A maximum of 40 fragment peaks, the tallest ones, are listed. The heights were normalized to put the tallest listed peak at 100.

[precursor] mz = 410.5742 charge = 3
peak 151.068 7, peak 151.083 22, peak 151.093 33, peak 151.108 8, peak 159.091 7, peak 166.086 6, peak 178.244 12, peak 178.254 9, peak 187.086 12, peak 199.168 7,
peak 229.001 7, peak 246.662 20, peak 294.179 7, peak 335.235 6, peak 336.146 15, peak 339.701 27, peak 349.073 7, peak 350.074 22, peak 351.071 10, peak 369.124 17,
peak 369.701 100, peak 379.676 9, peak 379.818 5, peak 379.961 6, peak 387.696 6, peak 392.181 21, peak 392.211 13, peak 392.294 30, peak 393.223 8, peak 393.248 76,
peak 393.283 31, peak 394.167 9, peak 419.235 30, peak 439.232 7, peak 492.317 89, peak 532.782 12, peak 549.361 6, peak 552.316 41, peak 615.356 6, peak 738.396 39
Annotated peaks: y1 +F (166.086), y2 +K (294.179), y3 +V (393.248), y4 +V (492.317), y4^2 (246.662), y5^2 +W (339.701), b3 +KYF (439.232), b4 +L (552.316), b5 +W (738.396), b5^2 (369.701), b6^2 +V (419.235), prec^2 (615.356), imm. W (159.091)
Putative peptide: KYFLWVVKF (confidence 99%)
PTMs: none | Backbone bonds with an ion: 6 of 8 | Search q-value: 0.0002 | Source protein: Growth factor receptor-bound protein 2 (GRB2, P62993) | Residues: 117-125 | Protein's organism: Homo sapiens | Residues the ladder does not order: K1-F3

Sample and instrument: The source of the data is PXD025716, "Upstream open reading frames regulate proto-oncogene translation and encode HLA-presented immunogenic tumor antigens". Species: Homo sapiens. Enzyme field: none; sample not digested. How were the ions fragmented? By CID.